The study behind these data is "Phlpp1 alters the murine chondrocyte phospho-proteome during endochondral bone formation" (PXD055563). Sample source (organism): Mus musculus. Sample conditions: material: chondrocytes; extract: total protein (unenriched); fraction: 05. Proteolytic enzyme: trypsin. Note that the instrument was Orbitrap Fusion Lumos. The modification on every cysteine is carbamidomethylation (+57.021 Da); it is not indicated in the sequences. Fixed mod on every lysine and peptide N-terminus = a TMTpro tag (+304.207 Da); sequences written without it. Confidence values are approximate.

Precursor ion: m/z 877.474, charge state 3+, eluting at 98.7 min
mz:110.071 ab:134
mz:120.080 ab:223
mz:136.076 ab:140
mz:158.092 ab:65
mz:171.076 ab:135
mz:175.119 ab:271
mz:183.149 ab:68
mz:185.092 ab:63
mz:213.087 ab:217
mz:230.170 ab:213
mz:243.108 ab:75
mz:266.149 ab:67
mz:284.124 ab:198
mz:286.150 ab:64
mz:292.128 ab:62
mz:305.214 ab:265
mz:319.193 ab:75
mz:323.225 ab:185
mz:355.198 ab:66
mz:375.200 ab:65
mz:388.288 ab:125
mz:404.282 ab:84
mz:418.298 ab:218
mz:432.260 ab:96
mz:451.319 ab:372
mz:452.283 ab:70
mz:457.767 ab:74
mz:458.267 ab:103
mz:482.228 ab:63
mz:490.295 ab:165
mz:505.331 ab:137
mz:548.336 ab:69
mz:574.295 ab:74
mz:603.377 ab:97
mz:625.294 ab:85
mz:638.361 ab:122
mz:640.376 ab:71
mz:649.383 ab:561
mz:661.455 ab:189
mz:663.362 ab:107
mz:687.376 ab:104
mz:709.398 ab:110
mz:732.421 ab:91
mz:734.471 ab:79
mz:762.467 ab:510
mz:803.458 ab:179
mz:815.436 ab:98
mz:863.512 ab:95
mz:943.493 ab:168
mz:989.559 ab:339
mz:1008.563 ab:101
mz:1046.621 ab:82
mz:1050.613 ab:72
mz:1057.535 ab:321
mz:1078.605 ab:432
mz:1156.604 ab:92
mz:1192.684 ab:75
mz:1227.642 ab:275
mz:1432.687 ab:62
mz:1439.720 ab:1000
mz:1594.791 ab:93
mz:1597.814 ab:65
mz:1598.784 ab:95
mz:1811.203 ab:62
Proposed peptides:
* LSSGLTSGALPDAVNQQLEAAQR	99%
Modifications: only the fixed ones
Intensity explained: 58%
Cleavages seen: 15 of 22
Order not shown by the fragments: S3-G4, S7-A9, P11-D12, E19-Q22
Peak assignments:
158.092 y1-17
175.119 y1
185.092 internal PD-28
213.087 internal PD
243.108 internal NQ
284.124 internal PDA
286.150 y2-17
305.214 intact tag
418.298 b1
505.331 b2
574.295 y5
625.294 internal PDAVNQ
649.383 b4
687.376 y6
734.471 a5
762.467 b5
815.436 y7
863.512 b6
943.493 y8
989.559 b8-18
1050.613 a9
1057.535 y9
1078.605 b9
1156.604 y10
1227.642 y11
1439.720 y13